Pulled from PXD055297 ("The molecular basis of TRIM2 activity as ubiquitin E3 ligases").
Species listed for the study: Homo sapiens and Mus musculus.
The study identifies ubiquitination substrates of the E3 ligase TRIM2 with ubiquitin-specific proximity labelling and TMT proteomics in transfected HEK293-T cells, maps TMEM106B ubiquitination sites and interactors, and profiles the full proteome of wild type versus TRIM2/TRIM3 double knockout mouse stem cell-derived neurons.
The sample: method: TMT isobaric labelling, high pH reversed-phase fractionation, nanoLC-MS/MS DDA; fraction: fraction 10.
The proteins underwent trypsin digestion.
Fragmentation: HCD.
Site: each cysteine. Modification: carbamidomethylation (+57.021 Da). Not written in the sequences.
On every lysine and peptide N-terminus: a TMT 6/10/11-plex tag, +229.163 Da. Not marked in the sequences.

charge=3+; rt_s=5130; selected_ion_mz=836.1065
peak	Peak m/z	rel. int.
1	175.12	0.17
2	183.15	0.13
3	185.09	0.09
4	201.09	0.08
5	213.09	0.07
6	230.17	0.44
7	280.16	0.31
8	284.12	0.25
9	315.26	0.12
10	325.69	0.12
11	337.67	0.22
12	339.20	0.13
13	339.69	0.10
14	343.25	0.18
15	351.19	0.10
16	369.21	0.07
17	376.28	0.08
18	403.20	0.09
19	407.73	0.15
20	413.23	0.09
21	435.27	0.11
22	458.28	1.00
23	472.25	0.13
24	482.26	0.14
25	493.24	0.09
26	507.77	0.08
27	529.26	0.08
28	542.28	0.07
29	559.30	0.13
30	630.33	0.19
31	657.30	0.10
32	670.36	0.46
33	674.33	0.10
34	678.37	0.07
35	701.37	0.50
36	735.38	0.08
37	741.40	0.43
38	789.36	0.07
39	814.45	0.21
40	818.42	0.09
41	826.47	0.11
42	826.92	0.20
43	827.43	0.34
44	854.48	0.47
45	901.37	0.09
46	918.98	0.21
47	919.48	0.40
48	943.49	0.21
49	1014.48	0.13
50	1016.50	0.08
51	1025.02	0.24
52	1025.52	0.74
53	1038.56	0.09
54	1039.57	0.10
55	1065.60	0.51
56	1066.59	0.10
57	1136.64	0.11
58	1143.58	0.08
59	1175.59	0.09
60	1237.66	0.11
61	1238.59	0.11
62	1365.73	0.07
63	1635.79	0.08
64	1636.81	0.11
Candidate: LDPDAIPSPIQVIEDDRNNR, 50% / IDPDAIPSPIQVIEDDRNNR, 50%
Neutral mass: 2505.298 Da
Matched peaks (first sequence):
- 175.12: y1
- 185.09: int(PS)
- 213.09: int(DP)
- 230.17: tag ion
- 280.16: y4^2
- 284.12: int(PDA)
- 315.26: a1
- 337.67: y5^2
- 339.20: int(PIQ)
- 343.25: b1
- 369.21: int(AIPS)
- 403.20: y3
- 458.28: b2
- 542.28: y4-17
- 559.30: y4
- 657.30: y5-17
- 670.36: b4
- 674.33: y5
- 741.40: b5
- 789.36: y6
- 826.92: y14^2
- 827.43: y14^2 13C
- 854.48: b6
- 901.37: y7-17
- 918.98: y16^2
- 919.48: y16^2 13C
- 1016.50: y18-17^2
- 1025.02: y18^2
- 1038.56: b8
- 1039.57: b8 13C
- 1635.79: y14-17
- 1636.81: y14-17 13C